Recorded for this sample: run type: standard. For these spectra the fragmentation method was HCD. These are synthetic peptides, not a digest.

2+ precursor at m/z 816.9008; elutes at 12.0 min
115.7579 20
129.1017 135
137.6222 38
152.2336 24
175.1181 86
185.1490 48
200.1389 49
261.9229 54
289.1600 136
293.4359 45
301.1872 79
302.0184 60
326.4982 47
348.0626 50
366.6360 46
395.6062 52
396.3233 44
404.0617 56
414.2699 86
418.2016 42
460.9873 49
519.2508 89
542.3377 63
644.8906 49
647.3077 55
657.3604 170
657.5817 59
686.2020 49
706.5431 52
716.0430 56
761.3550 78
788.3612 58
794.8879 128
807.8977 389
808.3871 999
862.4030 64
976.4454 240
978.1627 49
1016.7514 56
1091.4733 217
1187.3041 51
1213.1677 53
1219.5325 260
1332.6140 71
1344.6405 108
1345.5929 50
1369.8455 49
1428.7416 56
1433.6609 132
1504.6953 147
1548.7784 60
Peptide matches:
#1 KATLQDNTNQTENR, 99%
Calculated monoisotopic mass: 1631.7863 Da
Intensity explained: 68%
Bonds covered: 13 of 13
Measured neutral mass: 1631.787 Da
Order not fixed by the main ion series: none
Ions assigned: y1 (175.1181), b2 (200.1389), y2 (289.1600), b3 (301.1872), b4 (414.2699), y3 (418.2016), y4 (519.2508), b5 (542.3377), y5 (647.3077), b6 (657.3604), y6 (761.3550), prec-18^2 (807.8977), prec-17^2 (808.3871), y7 (862.4030), y8 (976.4454), y9 (1091.4733), y10 (1219.5325), y11 (1332.6140), b12 (1344.6405), y12 (1433.6609), y13 (1504.6953)